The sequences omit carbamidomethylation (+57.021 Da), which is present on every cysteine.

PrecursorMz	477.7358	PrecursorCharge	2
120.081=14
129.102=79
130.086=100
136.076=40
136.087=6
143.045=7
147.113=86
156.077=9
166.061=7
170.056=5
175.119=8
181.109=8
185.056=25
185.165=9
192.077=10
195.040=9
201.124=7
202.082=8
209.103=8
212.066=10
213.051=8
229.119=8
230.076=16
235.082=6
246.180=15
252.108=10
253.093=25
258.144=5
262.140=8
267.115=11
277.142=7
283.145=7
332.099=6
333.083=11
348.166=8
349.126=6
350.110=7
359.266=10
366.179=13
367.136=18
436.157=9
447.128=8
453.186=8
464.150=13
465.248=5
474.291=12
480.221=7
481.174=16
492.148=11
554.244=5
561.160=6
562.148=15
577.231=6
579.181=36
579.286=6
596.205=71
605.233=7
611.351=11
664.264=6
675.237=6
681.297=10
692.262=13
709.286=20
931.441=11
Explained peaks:
ion	m/z
y1	147.113
y2	246.180
y3	359.266
y4	474.291
y5	611.351
b2	230.076
b4	481.174
b5	596.205
b6	709.286
y1-H2O	129.102
y1-NH3	130.086
b2-H2O	212.066
b2-NH3	213.051
b4-NH3	464.150
b5-NH3	579.181
b6-NH3	692.262
a2	202.082
a4	453.186
a6	681.297
internal DL-CO	201.124
internal DL	229.119
internal NH	252.108
internal HD	253.093
internal HDL	366.179
internal NHD	367.136
internal HDLV	465.248
internal NHDL	480.221
Peptide call: DNNHDLVK (confidence 99%)
Elemental formula: C39H63N13O15; Calculated monoisotopic mass: 953.4567 Da; Error: +0.4 ppm; Share of listed intensity explained: 65%; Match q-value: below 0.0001; Order taken from the database: D1-N2

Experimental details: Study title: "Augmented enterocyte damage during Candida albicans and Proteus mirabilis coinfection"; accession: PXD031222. The study's record names Candida albicans and Proteus mirabilis HI4320. Recorded for this sample: strain: HI4320; medium: KBM cell culture medium; treatment: none (unconditioned medium); time: 5 h. Enzymatic digestion was performed using trypsin. Which instrument? Q Exactive HF.